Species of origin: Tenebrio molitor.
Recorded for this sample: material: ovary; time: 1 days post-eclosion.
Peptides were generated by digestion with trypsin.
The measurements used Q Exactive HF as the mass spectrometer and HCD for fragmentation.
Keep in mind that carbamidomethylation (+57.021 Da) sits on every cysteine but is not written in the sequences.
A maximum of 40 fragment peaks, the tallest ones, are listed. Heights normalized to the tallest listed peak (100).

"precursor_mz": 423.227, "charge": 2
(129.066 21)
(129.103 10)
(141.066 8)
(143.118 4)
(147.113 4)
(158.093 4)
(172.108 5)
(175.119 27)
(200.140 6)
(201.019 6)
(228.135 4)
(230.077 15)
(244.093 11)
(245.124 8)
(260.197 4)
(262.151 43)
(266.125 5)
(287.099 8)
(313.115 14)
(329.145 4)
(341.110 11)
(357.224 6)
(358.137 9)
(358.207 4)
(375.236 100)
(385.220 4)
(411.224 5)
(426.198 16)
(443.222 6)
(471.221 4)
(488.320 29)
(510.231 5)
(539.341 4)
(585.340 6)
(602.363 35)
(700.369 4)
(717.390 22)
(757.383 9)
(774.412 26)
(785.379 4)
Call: AGDNIISR - 0.99
Chemical formula: C34H60N12O13
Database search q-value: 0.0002
Measured neutral mass: 844.439 Da
Order taken from the database: none
What each peak is: 129.07 (b2) | 158.09 (y1-NH3) | 175.12 (y1) | 200.14 (NI-CO internal) | 228.14 (NI internal) | 230.08 (DN internal) | 244.09 (b3) | 245.12 (y2-NH3) | 262.15 (y2) | 287.10 (GDN internal) | 341.11 (b4-NH3) | 357.22 (y3-H2O) | 358.14 (b4) | 358.21 (y3-NH3) | 375.24 (y3) | 443.22 (a5) | 471.22 (b5) | 488.32 (y4) | 585.34 (y5-NH3) | 602.36 (y5) | 700.37 (y6-NH3) | 717.39 (y6) | 757.38 (y7-NH3) | 774.41 (y7)